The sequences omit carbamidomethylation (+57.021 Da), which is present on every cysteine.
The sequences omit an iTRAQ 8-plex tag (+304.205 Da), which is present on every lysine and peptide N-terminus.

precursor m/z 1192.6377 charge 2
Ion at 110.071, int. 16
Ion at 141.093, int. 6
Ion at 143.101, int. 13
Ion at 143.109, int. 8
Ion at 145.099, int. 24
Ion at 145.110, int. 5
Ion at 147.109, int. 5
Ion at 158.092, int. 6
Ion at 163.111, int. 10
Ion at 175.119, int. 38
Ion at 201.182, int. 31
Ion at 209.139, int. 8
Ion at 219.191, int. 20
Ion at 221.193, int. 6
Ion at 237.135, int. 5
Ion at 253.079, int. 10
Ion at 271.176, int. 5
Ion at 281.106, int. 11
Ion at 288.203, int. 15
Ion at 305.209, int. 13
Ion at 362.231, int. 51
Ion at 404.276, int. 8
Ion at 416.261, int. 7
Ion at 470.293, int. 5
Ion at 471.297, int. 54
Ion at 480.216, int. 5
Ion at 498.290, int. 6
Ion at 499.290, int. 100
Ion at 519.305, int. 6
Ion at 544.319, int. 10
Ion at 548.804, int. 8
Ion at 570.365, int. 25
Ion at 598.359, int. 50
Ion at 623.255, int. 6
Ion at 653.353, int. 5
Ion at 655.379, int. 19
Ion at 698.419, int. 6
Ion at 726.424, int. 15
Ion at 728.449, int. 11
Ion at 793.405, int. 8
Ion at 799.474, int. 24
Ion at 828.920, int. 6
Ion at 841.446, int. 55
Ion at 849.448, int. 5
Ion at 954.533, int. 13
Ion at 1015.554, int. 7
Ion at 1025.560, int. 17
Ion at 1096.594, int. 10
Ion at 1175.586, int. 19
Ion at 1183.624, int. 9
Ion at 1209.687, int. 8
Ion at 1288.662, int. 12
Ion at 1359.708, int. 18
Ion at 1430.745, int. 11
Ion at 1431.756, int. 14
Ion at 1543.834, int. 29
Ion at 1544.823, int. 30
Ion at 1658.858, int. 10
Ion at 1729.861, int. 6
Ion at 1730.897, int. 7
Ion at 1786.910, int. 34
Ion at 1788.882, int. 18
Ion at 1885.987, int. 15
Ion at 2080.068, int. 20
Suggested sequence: GHVGADLAALCSEAALQQIR
Confidence: 99%
Mods: only the fixed ones; Molecular formula: C94[13C]7H170N31[15N]O32S; Precursor mass error: +1.0 ppm; Share of listed intensity explained: 74%; Source protein: vesicle-fusing ATPase (C7M84_002897, A0A423TPP0); Location: 400-419; Protein's organism: Penaeus vannamei; Observed mass: 2383.261 Da; Residues whose order the peaks leave open: S12-E13, A15-L16
Peaks accounted for: 110.071 is imm. H, 158.092 is y1-NH3, 175.119 is y1, 209.139 is internal HV-CO, 237.135 is internal HV, 271.176 is y2-NH3, 288.203 is y2, 362.231 is b1, 416.261 is y3, 471.297 is a2, 499.290 is b2, 544.319 is y4, 570.365 is a3, 598.359 is b3, 655.379 is b4, 726.424 is b5, 728.449 is y6, 793.405 is b13++, 799.474 is y7, 828.920 is b14++, 841.446 is b6, 954.533 is b7, 1015.554 is y9, 1025.560 is b8, 1096.594 is b9, 1175.586 is y10, 1183.624 is precursor-H2O++, 1209.687 is b10, 1288.662 is y11, 1359.708 is y12, 1430.745 is y13, 1431.756 is y13 isotope, 1543.834 is y14, 1658.858 is y15, 1729.861 is y16, 1786.910 is y17, 1885.987 is y18, 2080.068 is b18-NH3

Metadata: The sample originates from Penaeus vannamei. Sample conditions: material: hepatopancreas; treatment: white spot syndrome virus infection; time: 12 h post infection. Enzymatic digestion was performed using trypsin. Instrument = Q Exactive HF.